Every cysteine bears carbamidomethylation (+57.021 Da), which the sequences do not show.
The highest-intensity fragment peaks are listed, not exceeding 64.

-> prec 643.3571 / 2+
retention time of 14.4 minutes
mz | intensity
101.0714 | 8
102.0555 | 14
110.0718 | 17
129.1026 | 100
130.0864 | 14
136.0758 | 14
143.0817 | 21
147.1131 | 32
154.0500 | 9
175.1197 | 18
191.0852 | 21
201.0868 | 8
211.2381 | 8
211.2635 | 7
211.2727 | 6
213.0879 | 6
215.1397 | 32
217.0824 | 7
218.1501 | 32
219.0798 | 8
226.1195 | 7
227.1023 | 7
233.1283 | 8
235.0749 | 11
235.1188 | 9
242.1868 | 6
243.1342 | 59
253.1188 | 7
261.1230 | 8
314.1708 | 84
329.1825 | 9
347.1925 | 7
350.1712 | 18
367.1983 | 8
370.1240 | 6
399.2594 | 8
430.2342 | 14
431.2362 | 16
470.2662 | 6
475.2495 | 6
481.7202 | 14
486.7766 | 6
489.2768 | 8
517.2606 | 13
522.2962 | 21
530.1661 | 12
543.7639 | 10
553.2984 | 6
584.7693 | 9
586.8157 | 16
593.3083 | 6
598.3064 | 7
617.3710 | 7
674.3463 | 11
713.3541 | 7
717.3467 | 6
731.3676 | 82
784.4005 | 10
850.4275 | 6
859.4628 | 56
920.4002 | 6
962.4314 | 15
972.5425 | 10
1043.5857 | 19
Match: LEALKGAQQEAK 0.90
Precursor mass error: -3.2 ppm; Backbone bonds with an ion: 10 of 11; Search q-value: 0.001
Matched peaks: y1 +K 147.1131, y2 +A 218.1501, y3 +E 347.1925, y4 +Q 475.2495, y6 +AQ 674.3463, y7 +G 731.3676, y8 +K 859.4628, y8++ 430.2342, y9 +L 972.5425, y9++ 486.7766, y10 +A 1043.5857, y10++ 522.2962, y11++ +E 586.8157, b2 +LE 243.1342, b3 +A 314.1708, b9++ 470.2662, y1-H2O 129.1026, y1-NH3 130.0864, y3-H2O 329.1825, y7-H2O 713.3541, a2 215.1397, int EA 201.0868, int LK 242.1868, Imm-Q 101.0714, Imm-E 102.0555

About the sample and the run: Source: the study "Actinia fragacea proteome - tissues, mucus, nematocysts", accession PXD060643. The sample comes from Actinia fragacea. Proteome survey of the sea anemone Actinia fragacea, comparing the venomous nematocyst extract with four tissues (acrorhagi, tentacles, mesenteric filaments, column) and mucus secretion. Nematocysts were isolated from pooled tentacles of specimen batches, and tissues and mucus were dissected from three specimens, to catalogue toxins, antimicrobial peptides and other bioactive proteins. Sample details: extract: SDT buffer protein extract, trypsin digest. The protease used was trypsin. Fragmentation was carried out by HCD, with Q Exactive HF as the instrument.